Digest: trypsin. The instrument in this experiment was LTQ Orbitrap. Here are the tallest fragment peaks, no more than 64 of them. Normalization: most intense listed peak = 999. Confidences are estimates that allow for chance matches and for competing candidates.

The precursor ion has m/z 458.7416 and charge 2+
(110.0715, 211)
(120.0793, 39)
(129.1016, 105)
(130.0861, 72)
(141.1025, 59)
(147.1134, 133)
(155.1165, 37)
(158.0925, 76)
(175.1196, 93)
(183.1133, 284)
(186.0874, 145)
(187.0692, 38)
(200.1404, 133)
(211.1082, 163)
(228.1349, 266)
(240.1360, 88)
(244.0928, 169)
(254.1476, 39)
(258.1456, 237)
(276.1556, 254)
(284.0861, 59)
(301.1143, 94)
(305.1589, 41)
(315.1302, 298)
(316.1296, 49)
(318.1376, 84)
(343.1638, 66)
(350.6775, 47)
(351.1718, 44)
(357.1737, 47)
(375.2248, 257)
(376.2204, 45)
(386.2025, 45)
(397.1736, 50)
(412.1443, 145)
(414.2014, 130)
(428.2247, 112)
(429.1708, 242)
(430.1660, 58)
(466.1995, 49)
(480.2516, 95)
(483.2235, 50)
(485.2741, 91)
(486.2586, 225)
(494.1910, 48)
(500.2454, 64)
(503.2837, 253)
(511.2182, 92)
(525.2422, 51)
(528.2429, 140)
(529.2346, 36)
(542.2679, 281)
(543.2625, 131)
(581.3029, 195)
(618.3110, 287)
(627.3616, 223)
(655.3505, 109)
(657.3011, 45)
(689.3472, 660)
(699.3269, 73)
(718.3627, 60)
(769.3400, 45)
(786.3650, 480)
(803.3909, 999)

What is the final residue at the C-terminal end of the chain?
K, that is, lysine.

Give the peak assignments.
[(129.1016, "y1-18"), (130.0861, "y1-17"), (147.1134, "y1"), (158.0925, "int(NA-28)"), (186.0874, "int(NA)"), (200.1404, "a2"), (211.1082, "b2-17"), (228.1349, "b2"), (244.0928, "int(DQ)"), (258.1456, "y2-18"), (276.1556, "y2"), (301.1143, "int(NAD)"), (315.1302, "int(ADQ)"), (343.1638, "int(DQV)"), (375.2248, "y3"), (386.2025, "a4"), (397.1736, "b4-17"), (414.2014, "b4"), (429.1708, "int(NADQ)"), (485.2741, "y4-18"), (486.2586, "y4-17"), (503.2837, "y4"), (618.3110, "y5"), (689.3472, "y6"), (786.3650, "y7-17"), (803.3909, "y7")]

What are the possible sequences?
INADQVEK
Confidence: very high

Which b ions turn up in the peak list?
b2 and b4.

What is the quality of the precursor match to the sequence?
The calculated m/z comes out at 458.7404, for an error of +2.7 ppm.

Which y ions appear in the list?
y1, y2, y3, y4, y5, y6 and y7.